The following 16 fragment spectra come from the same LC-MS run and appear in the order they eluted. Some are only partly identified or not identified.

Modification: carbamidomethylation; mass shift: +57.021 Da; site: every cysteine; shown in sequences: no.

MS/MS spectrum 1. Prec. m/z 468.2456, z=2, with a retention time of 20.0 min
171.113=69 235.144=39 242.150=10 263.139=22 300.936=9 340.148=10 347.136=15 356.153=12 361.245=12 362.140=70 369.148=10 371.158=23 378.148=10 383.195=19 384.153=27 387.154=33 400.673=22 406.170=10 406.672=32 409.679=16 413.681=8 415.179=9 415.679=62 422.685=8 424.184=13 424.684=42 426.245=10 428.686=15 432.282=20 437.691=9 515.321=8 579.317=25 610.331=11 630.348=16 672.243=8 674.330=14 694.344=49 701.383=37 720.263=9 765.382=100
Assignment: GLADM[Oxidation]AK[hydroxyisobutyryl]K
Confidence: 80%
Other possibilities: GLADM[Oxidation]AKK[hydroxyisobutyryl], 5%
Positional isomers that this scan does not fully resolve.
Ions assigned (first sequence):
* 765.38 = y6
* 171.11 = b2
* 694.34 = y5
* 701.38 = y6-CH4SO
* 579.32 = y4
* 432.28 = y3
* 383.20 = y6²⁺
* 630.35 = y5-CH4SO
* 361.25 = y2
* 242.15 = b3
* 515.32 = y4-CH4SO

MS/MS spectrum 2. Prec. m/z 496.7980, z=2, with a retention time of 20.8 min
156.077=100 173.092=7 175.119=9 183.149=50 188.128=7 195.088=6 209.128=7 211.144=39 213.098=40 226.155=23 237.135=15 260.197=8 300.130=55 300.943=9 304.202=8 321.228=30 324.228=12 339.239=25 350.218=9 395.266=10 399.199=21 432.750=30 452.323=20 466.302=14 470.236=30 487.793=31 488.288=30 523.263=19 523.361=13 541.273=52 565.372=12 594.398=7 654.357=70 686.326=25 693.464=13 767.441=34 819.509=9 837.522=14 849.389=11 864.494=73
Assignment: KPIIAAVSGH
Confidence: 99%
Ions assigned:
* 156.08 = y1
* 864.49 = y9
* 654.36 = y7
* 300.13 = y3
* 541.27 = y6
* 183.15 = PI-CO internal
* 213.10 = y2
* 211.14 = PI internal
* 767.44 = y8
* 487.79 = precursor-H2O²⁺
* 470.24 = y5
* 321.23 = b3-H2O
* 488.29 = precursor-NH3²⁺
* 432.75 = y9²⁺
* 339.24 = b3
* 226.16 = b2
* 399.20 = y4
* 452.32 = b4
* 523.26 = y6-H2O
* 837.52 = b9
* 466.30 = PIIAA internal
* 523.36 = b5
* 693.46 = b7
* 565.37 = PIIAAV internal
* 324.23 = PII internal
* 395.27 = PIIA internal
* 819.51 = b9-H2O
* 594.40 = b6
* 209.13 = b2-NH3
* 195.09 = y2-H2O

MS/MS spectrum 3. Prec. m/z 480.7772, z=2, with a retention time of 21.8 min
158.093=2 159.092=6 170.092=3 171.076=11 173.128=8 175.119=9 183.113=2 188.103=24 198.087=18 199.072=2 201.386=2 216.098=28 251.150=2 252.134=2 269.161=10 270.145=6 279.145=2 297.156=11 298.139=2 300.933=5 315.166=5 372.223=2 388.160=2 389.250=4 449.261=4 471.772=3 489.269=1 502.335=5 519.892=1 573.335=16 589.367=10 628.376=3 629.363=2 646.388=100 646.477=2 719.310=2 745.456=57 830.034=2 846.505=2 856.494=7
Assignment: NTVGSLK[hydroxyisobutyryl]R
Confidence: 90%
Ions assigned:
* 646.39 = y5
* 745.46 = y6
* 216.10 = b2
* 188.10 = a2
* 198.09 = b2-H2O
* 297.16 = b3-H2O
* 589.37 = y4
* 175.12 = y1
* 502.34 = y3
* 315.17 = b3
* 389.25 = y2
* 628.38 = y5-H2O
* 471.77 = precursor-H2O²⁺
* 298.14 = b3-NH3
* 199.07 = b2-NH3
* 846.51 = y7
* 629.36 = y5-NH3
* 158.09 = y1-NH3
* 372.22 = y2-NH3

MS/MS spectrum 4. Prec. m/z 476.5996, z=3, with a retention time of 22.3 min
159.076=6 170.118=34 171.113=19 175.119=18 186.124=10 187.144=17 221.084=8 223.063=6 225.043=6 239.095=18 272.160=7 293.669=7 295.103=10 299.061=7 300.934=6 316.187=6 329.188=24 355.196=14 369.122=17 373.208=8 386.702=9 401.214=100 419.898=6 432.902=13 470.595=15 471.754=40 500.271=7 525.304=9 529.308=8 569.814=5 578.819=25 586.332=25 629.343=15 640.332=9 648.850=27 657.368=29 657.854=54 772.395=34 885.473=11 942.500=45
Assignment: IGTK[hydroxyisobutyryl]GLDAGKPER
Confidence: 90%
Ions assigned:
* 401.21 = y3
* 657.85 = y12²⁺
* 942.50 = y9
* 471.75 = y9²⁺
* 772.40 = y7
* 657.37 = y6
* 648.85 = y12-H2O²⁺
* 586.33 = y5
* 578.82 = y10²⁺
* 329.19 = y6²⁺
* 171.11 = b2
* 175.12 = y1
* 629.34 = y11²⁺
* 470.60 = precursor-H2O³⁺
* 355.20 = KPE internal
* 885.47 = y8
* 186.12 = GK internal
* 386.70 = y7²⁺
* 525.30 = b5-H2O
* 373.21 = GTK[hydroxyisobutyryl] internal
* 529.31 = y4
* 272.16 = b3
* 500.27 = K[hydroxyisobutyryl]GLD internal
* 293.67 = y5²⁺
* 316.19 = TK[hydroxyisobutyryl] internal
* 419.90 = y11³⁺
* 159.08 = GT internal
* 569.81 = y10-H2O²⁺

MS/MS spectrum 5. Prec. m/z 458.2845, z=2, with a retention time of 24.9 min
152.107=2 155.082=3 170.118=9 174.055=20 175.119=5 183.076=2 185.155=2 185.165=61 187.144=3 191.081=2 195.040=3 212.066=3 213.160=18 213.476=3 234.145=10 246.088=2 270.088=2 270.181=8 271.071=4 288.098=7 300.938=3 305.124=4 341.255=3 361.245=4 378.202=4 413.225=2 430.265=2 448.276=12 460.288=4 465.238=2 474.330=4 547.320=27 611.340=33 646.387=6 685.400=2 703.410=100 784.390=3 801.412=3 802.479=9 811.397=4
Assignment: LVGVSAK[hydroxyisobutyryl]R
Confidence: 90%
Ions assigned:
* 703.41 = y6
* 185.17 = a2
* 547.32 = y4
* 213.16 = b2
* 802.48 = y7
* 270.18 = b3
* 646.39 = y5
* 175.12 = y1
* 460.29 = y3
* 685.40 = y6-H2O

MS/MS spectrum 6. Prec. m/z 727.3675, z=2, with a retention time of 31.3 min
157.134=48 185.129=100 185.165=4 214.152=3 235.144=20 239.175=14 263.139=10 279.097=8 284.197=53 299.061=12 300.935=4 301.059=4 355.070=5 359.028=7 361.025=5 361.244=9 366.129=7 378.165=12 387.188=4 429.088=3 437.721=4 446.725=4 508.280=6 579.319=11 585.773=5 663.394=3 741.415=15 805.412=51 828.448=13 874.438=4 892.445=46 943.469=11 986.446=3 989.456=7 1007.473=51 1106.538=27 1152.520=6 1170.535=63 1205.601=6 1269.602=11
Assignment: ALVYDSPEAM[Oxidation]K[hydroxyisobutyryl]K
Confidence: 80%
Other possibilities: ALVYDSPEAM[Oxidation]KK[hydroxyisobutyryl], 5%
Positional isomers that this scan does not fully resolve.
Ions assigned (first sequence):
* 185.13 = b2
* 1170.54 = y9
* 284.20 = b3
* 805.41 = y6
* 1007.47 = y8
* 157.13 = a2
* 892.45 = y7
* 1106.54 = y9-CH4SO
* 235.14 = VY-CO internal
* 741.42 = y6-CH4SO
* 828.45 = y7-CH4SO
* 378.17 = VYD internal
* 943.47 = y8-CH4SO
* 579.32 = y4
* 1269.60 = y10
* 263.14 = VY internal
* 361.24 = y2
* 279.10 = YD internal
* 366.13 = YDS internal
* 989.46 = y8-H2O
* 508.28 = y3
* 1205.60 = y10-CH4SO
* 1152.52 = y9-H2O
* 585.77 = y9²⁺
* 446.73 = y7²⁺
* 437.72 = y7-H2O²⁺
* 874.44 = y7-H2O

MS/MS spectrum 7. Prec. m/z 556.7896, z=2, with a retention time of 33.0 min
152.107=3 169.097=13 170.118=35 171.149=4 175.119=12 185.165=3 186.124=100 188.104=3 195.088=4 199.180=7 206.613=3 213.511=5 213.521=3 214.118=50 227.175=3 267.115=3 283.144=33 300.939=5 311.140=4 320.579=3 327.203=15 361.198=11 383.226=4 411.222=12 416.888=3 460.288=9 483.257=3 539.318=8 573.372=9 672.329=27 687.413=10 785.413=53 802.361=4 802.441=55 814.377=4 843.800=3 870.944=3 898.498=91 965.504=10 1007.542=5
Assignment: FYDNLAK[hydroxyisobutyryl]R
Confidence: 85%
Ions assigned:
* 802.44 = y6
* 785.41 = y6-NH3
* 283.14 = a2
* 175.12 = y1
* 965.50 = y7
* 687.41 = y5
* 573.37 = y4
* 460.29 = y3
* 311.14 = b2
* 483.26 = y7²⁺

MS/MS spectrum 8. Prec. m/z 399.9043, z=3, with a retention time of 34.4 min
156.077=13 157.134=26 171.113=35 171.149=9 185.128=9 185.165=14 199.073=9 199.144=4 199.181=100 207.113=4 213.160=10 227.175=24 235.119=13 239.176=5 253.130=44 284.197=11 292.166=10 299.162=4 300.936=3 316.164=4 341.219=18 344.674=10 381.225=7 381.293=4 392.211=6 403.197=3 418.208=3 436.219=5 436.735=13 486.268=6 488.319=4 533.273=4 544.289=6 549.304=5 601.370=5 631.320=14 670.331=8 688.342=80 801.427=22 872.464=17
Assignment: LIVAIGSYKPH
Confidence: 99%
Ions assigned:
* 199.18 = a2
* 688.34 = y6
* 253.13 = y2
* 171.11 = VA internal
* 157.13 = AI-CO internal
* 227.18 = b2
* 801.43 = y7
* 341.22 = VAIG internal
* 872.46 = y8
* 631.32 = y5
* 185.17 = IV-CO internal
* 235.12 = y2-H2O
* 156.08 = y1
* 436.74 = y8²⁺
* 284.20 = IVA internal
* 292.17 = YK internal
* 344.67 = y6²⁺
* 213.16 = IV internal
* 185.13 = AI internal
* 670.33 = y6-H2O
* 381.23 = y3
* 544.29 = y4
* 486.27 = y9²⁺
* 392.21 = y7-H2O²⁺
* 436.22 = GSYK internal
* 316.16 = y5²⁺

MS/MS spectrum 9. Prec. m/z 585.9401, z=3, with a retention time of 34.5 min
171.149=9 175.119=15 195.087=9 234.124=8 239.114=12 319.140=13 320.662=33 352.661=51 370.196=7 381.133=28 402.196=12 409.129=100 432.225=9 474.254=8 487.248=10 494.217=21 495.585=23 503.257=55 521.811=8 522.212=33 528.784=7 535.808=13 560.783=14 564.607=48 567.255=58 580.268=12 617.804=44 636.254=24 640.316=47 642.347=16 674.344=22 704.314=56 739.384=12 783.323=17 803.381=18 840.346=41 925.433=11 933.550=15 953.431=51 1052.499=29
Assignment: CQ[Ammonia-loss]HINFGLVHGM[Oxidation]STR
Confidence: 75%
Ions assigned:
* 409.13 = b3
* 567.26 = y5
* 704.31 = y6
* 503.26 = y5-CH4SO
* 352.66 = y6²⁺
* 953.43 = b8
* 564.61 = precursor-CH4SO³⁺
* 640.32 = y6-CH4SO
* 617.80 = y11²⁺
* 840.35 = b7
* 522.21 = b4
* 320.66 = y6-CH4SO²⁺
* 1052.50 = b9
* 381.13 = a3
* 636.25 = b5
* 495.59 = y13³⁺
* 674.34 = y12²⁺
* 494.22 = a4
* 803.38 = y7
* 783.32 = b6
* 642.35 = y12-CH4SO²⁺
* 175.12 = y1
* 560.78 = y10²⁺
* 319.14 = NFG internal
* 739.38 = y7-CH4SO
* 580.27 = precursor-NH3³⁺
* 402.20 = y7²⁺
* 925.43 = a8
* 487.25 = y9²⁺
* 432.23 = INFG internal
* 195.09 = HG internal
* 370.20 = y7-CH4SO²⁺
* 528.78 = y10-CH4SO²⁺

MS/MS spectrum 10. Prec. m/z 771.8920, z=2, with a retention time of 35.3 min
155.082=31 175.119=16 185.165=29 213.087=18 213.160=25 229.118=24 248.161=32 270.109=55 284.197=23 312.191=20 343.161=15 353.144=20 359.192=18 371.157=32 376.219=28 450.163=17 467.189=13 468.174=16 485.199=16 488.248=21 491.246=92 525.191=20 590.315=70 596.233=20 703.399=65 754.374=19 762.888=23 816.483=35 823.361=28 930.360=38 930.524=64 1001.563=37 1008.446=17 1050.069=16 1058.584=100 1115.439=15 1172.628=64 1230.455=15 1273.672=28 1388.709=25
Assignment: GPDTNGANLLVDQTK
Confidence: 99%
Ions assigned:
* 1058.58 = y10
* 491.25 = y4
* 590.32 = y5
* 703.40 = y6
* 930.52 = y8
* 1172.63 = y11
* 270.11 = b3
* 1001.56 = y9
* 816.48 = y7
* 371.16 = b4
* 248.16 = y2
* 155.08 = b2
* 185.17 = LV-CO internal
* 823.36 = b9-NH3
* 376.22 = y3
* 1273.67 = y12
* 1388.71 = y13
* 213.16 = LV internal
* 762.89 = precursor-H2O²⁺
* 353.14 = b4-H2O
* 525.19 = b6-NH3
* 596.23 = b7-NH3
* 359.19 = y3-NH3
* 213.09 = PD internal
* 485.20 = b5
* 468.17 = b5-NH3
* 343.16 = a4
* 467.19 = b5-H2O

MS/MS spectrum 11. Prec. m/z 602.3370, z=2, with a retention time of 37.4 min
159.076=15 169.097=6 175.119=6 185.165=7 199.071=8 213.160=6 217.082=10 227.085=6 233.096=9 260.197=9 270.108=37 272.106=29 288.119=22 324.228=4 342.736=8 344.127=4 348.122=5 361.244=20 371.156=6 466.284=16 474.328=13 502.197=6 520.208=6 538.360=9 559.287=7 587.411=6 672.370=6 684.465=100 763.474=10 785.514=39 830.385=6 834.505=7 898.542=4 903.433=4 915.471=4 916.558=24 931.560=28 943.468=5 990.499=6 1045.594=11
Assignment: ASEMTPLLK[hydroxyisobutyryl]K
Confidence: 60%
Other possibilities: ASEMTPLLKK[hydroxyisobutyryl], 30%
Positional isomers that this scan does not fully resolve.
Ions assigned (first sequence):
* 684.47 = y5
* 785.51 = y6
* 270.11 = b3-H2O
* 916.56 = y7
* 288.12 = b3
* 361.24 = y2
* 159.08 = b2
* 474.33 = y3
* 1045.59 = y8
* 217.08 = SE internal
* 233.10 = MT internal
* 538.36 = PLLK[hydroxyisobutyryl] internal
* 342.74 = y5²⁺
* 199.07 = SE-H2O internal
* 520.21 = b5
* 587.41 = y4
* 502.20 = b5-H2O
* 348.12 = SEM internal
* 898.54 = y7-H2O
* 324.23 = PLL internal

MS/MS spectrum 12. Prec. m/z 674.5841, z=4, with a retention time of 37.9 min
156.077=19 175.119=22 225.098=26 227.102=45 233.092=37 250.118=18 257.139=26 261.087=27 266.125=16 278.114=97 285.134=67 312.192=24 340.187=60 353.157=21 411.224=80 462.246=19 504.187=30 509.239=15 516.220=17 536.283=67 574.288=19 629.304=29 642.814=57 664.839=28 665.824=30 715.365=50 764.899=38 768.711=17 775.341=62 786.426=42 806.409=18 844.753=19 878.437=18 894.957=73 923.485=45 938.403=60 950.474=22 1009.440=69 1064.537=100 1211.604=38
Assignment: YNLYSHQPYVTYEIHLHPTYR at M+1
Confidence: 99%
Ions assigned:
* 278.11 = b2
* 894.96 = y14²⁺
* 536.28 = y4
* 715.37 = y11²⁺
* 923.49 = y7
* 786.43 = y6
* 764.90 = y12²⁺
* 664.84 = y10²⁺
* 261.09 = b2-NH3
* 950.47 = y15-NH3²⁺
* 175.12 = y1
* 353.16 = SHQ internal
* 462.25 = y7²⁺
* 806.41 = y19³⁺
* 250.12 = a2
* 516.22 = YSHQ internal
* 768.71 = y18³⁺

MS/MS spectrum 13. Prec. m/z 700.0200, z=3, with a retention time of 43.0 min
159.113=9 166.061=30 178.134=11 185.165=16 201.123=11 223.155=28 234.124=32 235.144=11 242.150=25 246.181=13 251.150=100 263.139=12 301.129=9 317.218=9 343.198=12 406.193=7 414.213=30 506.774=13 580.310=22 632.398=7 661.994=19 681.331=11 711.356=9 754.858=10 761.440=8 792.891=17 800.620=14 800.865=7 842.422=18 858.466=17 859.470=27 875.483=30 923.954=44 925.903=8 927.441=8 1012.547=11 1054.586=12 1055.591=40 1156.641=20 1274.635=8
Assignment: LHYVYFDFHNETK[hydroxyisobutyryl]GLK at M+1
Confidence: 70%
Other possibilities: LHYVYFDFHNETKGLK[hydroxyisobutyryl] at M+1, 20%
Positional isomers that this scan does not fully resolve.
Ions assigned (first sequence):
* 251.15 = b2
* 923.95 = y14²⁺
* 414.21 = b3
* 875.48 = y7
* 223.16 = a2
* 580.31 = y9²⁺
* 661.99 = y15³⁺
* 842.42 = y13²⁺
* 792.89 = y12²⁺
* 506.77 = y8²⁺
* 263.14 = YV internal
* 235.14 = YV-CO internal
* 1012.55 = y8
* 301.13 = HY internal
* 317.22 = y3
* 711.36 = y11²⁺
* 159.11 = y3²⁺
* 761.44 = y6
* 1274.64 = y10
* 632.40 = y5

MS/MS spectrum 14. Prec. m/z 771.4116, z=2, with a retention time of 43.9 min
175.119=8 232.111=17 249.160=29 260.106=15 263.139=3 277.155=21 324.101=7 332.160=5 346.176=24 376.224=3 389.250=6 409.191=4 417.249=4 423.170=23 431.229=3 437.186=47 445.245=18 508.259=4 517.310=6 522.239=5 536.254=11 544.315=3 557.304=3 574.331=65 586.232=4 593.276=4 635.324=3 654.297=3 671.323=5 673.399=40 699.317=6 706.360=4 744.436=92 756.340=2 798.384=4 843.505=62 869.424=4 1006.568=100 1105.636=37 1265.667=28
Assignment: LYCVYVAVGQK[hydroxyisobutyryl]R
Confidence: 90%
Ions assigned:
* 1006.57 = y8
* 744.44 = y6
* 574.33 = y4
* 843.51 = y7
* 437.19 = b3
* 673.40 = y5
* 1105.64 = y9
* 249.16 = a2
* 1265.67 = y10
* 423.17 = YCV internal
* 277.16 = b2
* 232.11 = CV-CO internal
* 260.11 = CV internal
* 536.25 = b4
* 175.12 = y1
* 324.10 = YC internal
* 517.31 = y3
* 389.25 = y2
* 699.32 = b5
* 522.24 = CVYV internal
* 671.32 = a5
* 869.42 = b7
* 706.36 = y11-NH3²⁺
* 586.23 = YCVY internal
* 798.38 = b6
* 508.26 = a4
* 409.19 = a3
* 557.30 = y4-NH3
* 263.14 = VY internal

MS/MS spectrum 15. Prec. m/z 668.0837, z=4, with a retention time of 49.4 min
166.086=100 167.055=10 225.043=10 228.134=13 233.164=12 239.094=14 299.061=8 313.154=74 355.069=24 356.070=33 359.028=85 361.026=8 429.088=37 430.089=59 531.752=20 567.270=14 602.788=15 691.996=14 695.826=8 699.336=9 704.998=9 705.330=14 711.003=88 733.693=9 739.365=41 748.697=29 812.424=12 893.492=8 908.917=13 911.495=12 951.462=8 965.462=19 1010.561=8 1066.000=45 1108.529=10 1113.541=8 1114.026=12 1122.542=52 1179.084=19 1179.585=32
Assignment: GEKPDVANHNAAWSSHTGK[hydroxyisobutyryl]GLLFF
Confidence: 40%
Ions assigned:
* 166.09 = y1
* 711.00 = b20³⁺
* 313.15 = y2
* 1122.54 = b21²⁺
* 1066.00 = b20²⁺
* 1179.59 = b22²⁺ 13C
* 748.70 = b21³⁺
* 531.75 = b10²⁺
* 1179.08 = b22²⁺
* 602.79 = b12²⁺
* 567.27 = b11²⁺
* 692.00 = b19³⁺
* 1114.03 = b21-NH3²⁺
* 695.83 = b13²⁺
* 1113.54 = b21-H2O²⁺

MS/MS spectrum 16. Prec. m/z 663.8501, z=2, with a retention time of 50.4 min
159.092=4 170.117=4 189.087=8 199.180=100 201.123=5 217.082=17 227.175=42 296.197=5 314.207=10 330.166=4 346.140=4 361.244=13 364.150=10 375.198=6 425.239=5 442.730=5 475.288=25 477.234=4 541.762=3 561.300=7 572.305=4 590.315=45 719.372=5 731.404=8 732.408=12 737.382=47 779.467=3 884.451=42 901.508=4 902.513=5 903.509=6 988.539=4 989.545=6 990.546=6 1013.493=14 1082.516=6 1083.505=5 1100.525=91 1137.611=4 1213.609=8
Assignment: LLSEFFDNK[hydroxyisobutyryl]K
Confidence: 65%
Other possibilities: LLSEFFDNKK[hydroxyisobutyryl], 25%
Positional isomers that this scan does not fully resolve.
Ions assigned (first sequence):
* 199.18 = a2
* 1100.53 = y8
* 737.38 = b6
* 590.32 = b5
* 884.45 = y6
* 227.18 = b2
* 475.29 = y3
* 217.08 = SE internal
* 1013.49 = y7
* 361.24 = y2
* 364.15 = SEF internal
* 314.21 = b3
* 1213.61 = y9
* 189.09 = SE-CO internal
* 1082.52 = y8-H2O
* 719.37 = b6-H2O
* 425.24 = b4-H2O
* 1083.51 = y8-NH3
* 201.12 = LS internal
* 296.20 = b3-H2O
* 442.73 = y6²⁺
* 572.31 = b5-H2O
* 477.23 = LSEF internal
* 330.17 = LSE internal
* 346.14 = SEF-H2O internal
* 541.76 = y8-H2O²⁺

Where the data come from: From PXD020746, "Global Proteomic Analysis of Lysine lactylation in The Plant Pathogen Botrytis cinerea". Experimental condition: organism: Botrytis cinerea; strain: B05.10; material: mycelium; genotype: wild type; medium: YEPD; extract: anti-lactyllysine enriched tryptic peptides. The protein sample was treated with trypsin for digestion. The peptide ions were fragmented by HCD; the mass spectrometer was Q Exactive HF.